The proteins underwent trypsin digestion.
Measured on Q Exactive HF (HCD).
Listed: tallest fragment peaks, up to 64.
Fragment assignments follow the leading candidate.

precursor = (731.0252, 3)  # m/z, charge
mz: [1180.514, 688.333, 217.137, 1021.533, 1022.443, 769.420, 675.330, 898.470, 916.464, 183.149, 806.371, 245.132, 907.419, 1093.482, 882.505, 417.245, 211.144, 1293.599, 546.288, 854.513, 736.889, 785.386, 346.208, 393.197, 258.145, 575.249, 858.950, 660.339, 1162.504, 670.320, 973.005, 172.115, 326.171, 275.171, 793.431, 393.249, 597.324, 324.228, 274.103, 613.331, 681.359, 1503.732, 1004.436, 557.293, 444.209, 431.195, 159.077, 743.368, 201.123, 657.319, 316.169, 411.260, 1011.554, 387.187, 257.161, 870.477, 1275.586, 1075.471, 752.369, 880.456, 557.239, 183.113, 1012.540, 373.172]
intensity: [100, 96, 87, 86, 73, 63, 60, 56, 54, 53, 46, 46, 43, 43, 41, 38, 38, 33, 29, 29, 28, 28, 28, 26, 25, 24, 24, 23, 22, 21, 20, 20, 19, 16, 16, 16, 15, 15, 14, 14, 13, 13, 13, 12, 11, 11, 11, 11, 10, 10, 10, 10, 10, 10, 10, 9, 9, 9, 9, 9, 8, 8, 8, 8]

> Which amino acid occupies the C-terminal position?
That is lysine (K).

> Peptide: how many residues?
The peptide is 21 residues long.

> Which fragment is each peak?
275.171 y2, 346.208 y3, 417.245 y4, 546.288 y5, 675.330 y6, 806.371 y7, 907.419 y8, 1022.443 y9, 1093.482 y10, 1180.514 y11, 1293.599 y12, 1503.732 y14, 752.369 y14^2, 245.132 b2, 316.169 b3, 431.195 b4, 575.249 b6, 688.333 b7, 785.386 b8, 898.470 b9, 1011.554 b10, 257.161 y2-18, 258.145 y2-17, 657.319 y6-18, 1004.436 y9-18, 1075.471 y10-18, 1162.504 y11-18, 1275.586 y12-18, 743.368 y14-18^2, 557.239 b6-18, 670.320 b7-18, 880.456 b9-18, 217.137 a2, 660.339 a7, 870.477 a9, 159.077 internal-SA, 183.113 internal-IS-18, 183.149 internal-LP-28, 201.123 internal-IS, 211.144 internal-LP, 274.103 internal-ADS, 324.228 internal-LPI, 373.172 internal-DSGL, 387.187 internal-LADS, 411.260 internal-PIIS, 597.324 internal-PIISAD

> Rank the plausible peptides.
MLADSGLPIISADTMEEAAQK
Estimated probability: 0.99
Other candidates: none